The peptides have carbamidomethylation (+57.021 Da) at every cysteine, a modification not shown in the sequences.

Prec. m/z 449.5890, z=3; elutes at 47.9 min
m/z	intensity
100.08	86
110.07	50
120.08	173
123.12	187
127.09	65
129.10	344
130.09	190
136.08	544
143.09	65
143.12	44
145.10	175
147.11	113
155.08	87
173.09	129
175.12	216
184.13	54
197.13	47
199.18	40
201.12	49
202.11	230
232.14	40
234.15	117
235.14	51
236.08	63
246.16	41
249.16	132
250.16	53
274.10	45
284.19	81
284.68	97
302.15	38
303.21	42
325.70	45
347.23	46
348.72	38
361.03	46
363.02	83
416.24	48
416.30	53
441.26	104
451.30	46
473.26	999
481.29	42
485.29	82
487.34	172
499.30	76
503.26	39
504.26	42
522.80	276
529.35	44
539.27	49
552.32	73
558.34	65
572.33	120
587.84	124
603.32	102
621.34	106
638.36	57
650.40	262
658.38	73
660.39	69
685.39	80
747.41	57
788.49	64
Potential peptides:
#1 ATASDIKEALLSK, probability 99%
Formula: C58H103N15O21 | Mass error: -0.1 ppm | Organism: Ectocarpus siliculosus | Residues the ladder does not order: S4-I6, E8-L10
Assigned peaks: 147.11 y1, 234.15 y2, 347.23 y3, 660.39 y6, 788.49 y7, 552.32 y10++, 587.84 y11++, 638.36 y12++, 173.09 b2, 129.10 y1-H2O, 130.09 y1-NH3, 155.08 b2-H2O, 145.10 a2

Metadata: Species of origin: Ectocarpus siliculosus. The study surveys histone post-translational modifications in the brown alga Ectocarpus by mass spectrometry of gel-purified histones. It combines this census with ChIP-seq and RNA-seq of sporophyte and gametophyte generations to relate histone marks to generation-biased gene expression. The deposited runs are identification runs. Recorded for this sample: strain: Ec32; material: histones from isolated nuclei; extract: acid-extracted histones, SDS-PAGE gel band, protease digest. The digesting enzyme was trypsin. Acquired on Q Exactive HF-X with HCD.